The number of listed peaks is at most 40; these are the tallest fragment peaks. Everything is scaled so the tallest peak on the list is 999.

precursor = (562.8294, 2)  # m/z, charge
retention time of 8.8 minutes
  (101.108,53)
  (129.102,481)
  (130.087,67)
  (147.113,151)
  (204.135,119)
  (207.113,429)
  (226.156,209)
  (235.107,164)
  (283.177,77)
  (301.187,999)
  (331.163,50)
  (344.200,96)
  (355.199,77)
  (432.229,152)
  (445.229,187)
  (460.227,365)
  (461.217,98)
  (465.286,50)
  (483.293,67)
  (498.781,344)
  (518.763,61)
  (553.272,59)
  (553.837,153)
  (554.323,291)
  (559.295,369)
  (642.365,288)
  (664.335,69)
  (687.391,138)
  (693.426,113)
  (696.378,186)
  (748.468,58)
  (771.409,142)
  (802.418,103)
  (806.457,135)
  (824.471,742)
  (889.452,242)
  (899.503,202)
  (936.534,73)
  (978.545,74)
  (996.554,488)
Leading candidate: KPKEPIMPGK
Conf.: 99%
Mods: none; Chemical formula: C51H89N13O13S; Monoisotopic mass: 1123.6424 Da; Cleavages seen: 8 of 9; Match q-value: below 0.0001; Protein: DUF1573 domain-containing protein (Celly_0580, F0RAM2); Protein positions: 75-84
Labelled peaks:
  (101.108,53) a1
  (129.102,481) y1-H2O
  (130.087,67) y1-NH3
  (147.113,151) y1
  (204.135,119) y2
  (207.113,429) ?
  (226.156,209) b2
  (235.107,164) ?
  (283.177,77) y3-H2O
  (301.187,999) y3
  (331.163,50) ?
  (344.200,96) ?
  (355.199,77) internal PKE
  (432.229,152) y4
  (445.229,187) ?
  (460.227,365) ?
  (461.217,98) ?
  (465.286,50) b4-H2O
  (483.293,67) b4
  (498.781,344) y9^2+
  (518.763,61) ?
  (553.272,59) ?
  (553.837,153) ?
  (554.323,291) ?
  (559.295,369) ?
  (642.365,288) y6
  (664.335,69) ?
  (687.391,138) ?
  (693.426,113) b6
  (696.378,186) internal PKEPIM
  (748.468,58) ?
  (771.409,142) y7
  (802.418,103) ?
  (806.457,135) b7-H2O
  (824.471,742) b7
  (889.452,242) ?
  (899.503,202) y8
  (936.534,73) ?
  (978.545,74) b9
  (996.554,488) y9

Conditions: Species listed for the study: Cellulophaga lytica and Pseudosulfitobacter pseudonitzschiae. Sample conditions: material: cells from agar colonies; medium: RMAR agar (1.2% agar). Digestion of the proteins employed trypsin. Spectra were acquired by HCD fragmentation; the instrument was Orbitrap Exploris 480.